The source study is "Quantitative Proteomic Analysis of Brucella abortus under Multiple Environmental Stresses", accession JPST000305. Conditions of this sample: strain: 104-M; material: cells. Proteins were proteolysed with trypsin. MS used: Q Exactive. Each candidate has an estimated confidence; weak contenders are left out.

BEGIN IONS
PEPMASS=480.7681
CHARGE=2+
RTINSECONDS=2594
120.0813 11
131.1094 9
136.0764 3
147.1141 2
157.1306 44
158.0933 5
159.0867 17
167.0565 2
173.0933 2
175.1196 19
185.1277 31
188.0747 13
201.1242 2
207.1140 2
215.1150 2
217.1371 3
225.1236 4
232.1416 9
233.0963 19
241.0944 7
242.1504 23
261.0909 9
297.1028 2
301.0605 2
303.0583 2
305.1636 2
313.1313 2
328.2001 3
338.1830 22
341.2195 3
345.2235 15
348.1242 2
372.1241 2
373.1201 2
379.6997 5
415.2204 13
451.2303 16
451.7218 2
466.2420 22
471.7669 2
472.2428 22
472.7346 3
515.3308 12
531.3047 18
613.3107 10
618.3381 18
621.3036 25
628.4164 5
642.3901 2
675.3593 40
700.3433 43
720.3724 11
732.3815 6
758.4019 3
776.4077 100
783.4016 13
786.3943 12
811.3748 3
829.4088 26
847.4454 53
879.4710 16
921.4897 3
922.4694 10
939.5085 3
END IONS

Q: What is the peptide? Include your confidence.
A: IATGSWLGR
How sure: secure

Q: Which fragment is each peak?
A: 175.12 (y1) | 232.14 (y2) | 345.22 (y3) | 531.30 (y4) | 618.34 (y5) | 675.36 (y6) | 338.18 (y6^2) | 776.41 (y7) | 847.45 (y8) | 185.13 (b2) | 158.09 (y1-NH3) | 215.12 (y2-NH3) | 328.20 (y3-NH3) | 758.40 (y7-H2O) | 379.70 (y7-H2O^2) | 415.22 (y8-H2O^2) | 471.77 (precursor-H2O^2) | 173.09 (internal AT)

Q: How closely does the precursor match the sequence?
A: m/z calculated: 480.7667. Resulting error: +2.9 ppm.

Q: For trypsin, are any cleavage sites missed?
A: None present.

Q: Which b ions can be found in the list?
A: b2.